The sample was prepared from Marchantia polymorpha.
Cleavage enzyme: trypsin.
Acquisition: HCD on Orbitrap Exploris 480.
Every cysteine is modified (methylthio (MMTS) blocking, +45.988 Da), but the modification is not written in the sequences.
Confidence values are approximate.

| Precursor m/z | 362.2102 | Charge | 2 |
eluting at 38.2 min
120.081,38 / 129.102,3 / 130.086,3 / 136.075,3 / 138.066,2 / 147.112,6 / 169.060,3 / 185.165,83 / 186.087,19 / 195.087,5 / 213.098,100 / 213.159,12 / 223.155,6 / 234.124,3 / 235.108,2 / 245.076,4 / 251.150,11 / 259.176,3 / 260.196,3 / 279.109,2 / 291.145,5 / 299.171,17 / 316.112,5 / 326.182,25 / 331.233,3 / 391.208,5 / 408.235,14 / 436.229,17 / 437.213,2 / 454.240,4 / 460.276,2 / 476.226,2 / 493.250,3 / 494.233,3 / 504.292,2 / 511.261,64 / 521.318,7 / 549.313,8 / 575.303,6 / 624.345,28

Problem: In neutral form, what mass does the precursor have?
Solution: Result 722.406 Da; calc: (m/z − 1.00728) × 2.

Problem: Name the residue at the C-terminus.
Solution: Residue: glycine (G).

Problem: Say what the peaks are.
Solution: 185.165 (a2); 186.087 (int(GQ)); 195.087 (y2-H2O); 213.098 (y2); 213.159 (b2); 223.155 (int(LH-CO)); 251.150 (int(LH)); 299.171 (int(LGQ)); 326.182 (y3); 436.229 (y4-H2O); 437.213 (y4-NH3); 454.240 (y4); 494.233 (y5-NH3); 511.261 (y5); 624.345 (y6)

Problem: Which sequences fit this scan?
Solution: VLGQLHG
Est. probability: 99%

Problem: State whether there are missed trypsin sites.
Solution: No.

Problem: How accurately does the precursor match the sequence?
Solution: The deviation from the calculated m/z of 362.2110 is -2.3 ppm.

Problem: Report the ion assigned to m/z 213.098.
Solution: m/z 213.098 is y2: the last 2 residues (HG), charge 1+.